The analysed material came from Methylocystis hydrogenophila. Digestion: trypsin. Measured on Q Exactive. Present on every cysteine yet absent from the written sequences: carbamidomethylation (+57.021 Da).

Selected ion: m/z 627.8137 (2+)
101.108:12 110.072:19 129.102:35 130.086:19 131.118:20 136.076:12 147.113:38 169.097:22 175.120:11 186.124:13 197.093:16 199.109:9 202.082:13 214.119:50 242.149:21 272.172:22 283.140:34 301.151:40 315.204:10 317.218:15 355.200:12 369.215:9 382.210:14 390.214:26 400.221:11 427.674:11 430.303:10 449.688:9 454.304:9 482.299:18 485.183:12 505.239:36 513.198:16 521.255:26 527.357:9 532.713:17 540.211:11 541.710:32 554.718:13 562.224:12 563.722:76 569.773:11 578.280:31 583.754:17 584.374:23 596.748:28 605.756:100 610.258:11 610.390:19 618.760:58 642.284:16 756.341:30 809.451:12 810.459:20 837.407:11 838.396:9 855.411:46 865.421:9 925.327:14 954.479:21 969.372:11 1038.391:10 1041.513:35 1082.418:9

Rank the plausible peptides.
VNSVVNHDGWK
Match confidence: very strong, 99%

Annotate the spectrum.
m/z 147.113: y(1)
m/z 390.214: y(3)
m/z 505.239: y(4)
m/z 756.341: y(6)
m/z 855.411: y(7)
m/z 954.479: y(8)
m/z 1041.513: y(9)
m/z 521.255: y(9)^2+
m/z 578.280: y(10)^2+
m/z 214.119: b(2)
m/z 301.151: b(3)
m/z 400.221: b(4)
m/z 865.421: b(8)
m/z 129.102: y(1)-H2O
m/z 130.086: y(1)-NH3
m/z 837.407: y(7)-H2O
m/z 569.773: y(10)-NH3^2+
m/z 197.093: b(2)-NH3
m/z 283.140: b(3)-H2O
m/z 382.210: b(4)-H2O
m/z 186.124: a(2)
m/z 101.108: Imm-K
m/z 110.072: Imm-H

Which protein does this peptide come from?
Acyl CoA:acetate/3-ketoacid CoA transferase (F7D13_09825, A0ABX6EHZ8, Methylocystis rosea), residues 570 to 580; the same sequence is also encoded elsewhere (other genes: 1).

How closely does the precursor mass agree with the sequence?
The computed m/z is 627.8149; the error is therefore -1.9 ppm.